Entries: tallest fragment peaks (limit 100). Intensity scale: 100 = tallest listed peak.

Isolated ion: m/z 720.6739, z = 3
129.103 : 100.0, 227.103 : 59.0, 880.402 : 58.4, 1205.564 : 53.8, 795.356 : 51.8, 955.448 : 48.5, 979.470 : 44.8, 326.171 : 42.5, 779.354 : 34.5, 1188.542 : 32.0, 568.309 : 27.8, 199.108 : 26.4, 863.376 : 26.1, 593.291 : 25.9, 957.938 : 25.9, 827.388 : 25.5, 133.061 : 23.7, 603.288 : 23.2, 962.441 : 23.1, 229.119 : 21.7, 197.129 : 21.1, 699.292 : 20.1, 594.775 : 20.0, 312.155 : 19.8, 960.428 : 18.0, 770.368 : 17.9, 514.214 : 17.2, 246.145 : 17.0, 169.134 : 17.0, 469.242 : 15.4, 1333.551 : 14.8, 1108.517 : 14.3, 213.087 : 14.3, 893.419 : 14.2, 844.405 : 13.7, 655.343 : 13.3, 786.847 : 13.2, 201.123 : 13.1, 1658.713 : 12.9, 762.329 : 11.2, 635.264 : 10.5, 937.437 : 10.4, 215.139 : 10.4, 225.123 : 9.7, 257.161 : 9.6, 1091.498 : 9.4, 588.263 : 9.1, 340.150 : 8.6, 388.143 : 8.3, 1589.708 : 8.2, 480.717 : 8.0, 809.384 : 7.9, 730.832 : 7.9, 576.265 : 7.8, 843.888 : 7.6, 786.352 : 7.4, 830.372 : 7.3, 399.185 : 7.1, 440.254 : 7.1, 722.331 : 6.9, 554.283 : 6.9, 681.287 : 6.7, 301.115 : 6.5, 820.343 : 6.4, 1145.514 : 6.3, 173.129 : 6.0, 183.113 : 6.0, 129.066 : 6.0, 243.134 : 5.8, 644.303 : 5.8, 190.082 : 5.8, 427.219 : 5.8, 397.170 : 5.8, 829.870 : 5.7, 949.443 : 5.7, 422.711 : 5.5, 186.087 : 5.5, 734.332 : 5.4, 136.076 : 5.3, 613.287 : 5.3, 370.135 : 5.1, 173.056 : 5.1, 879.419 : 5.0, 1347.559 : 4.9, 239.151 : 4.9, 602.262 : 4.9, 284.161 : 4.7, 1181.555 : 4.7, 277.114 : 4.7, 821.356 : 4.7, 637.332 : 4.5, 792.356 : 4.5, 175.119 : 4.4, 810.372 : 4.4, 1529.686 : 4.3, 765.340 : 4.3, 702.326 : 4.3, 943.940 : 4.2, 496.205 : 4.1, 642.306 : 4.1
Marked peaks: 136.076 is Y immonium, 175.119 is y(1), 469.242 is b(7)++, 792.356 is b(6)-NH3, 809.384 is b(6), 962.441 is y(8)-NH3, 979.470 is y(8), 1091.498 is y(9)-NH3, 1108.517 is y(9), 1181.555 is b(9)
Call: [Carbamidomethyl]-EYLFQAKDEAEMSSWLR
Match confidence: very low, 30%
Precursor neutral mass: 2159.000 Da

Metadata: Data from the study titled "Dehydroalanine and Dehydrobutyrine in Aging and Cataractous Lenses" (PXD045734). This one is from Homo sapiens. Experimental condition: material: lens fiber cells; extract: urea-insoluble fraction. Proteolysis was carried out with trypsin. The mass spectrometer used was Q Exactive, with HCD as the fragmentation method.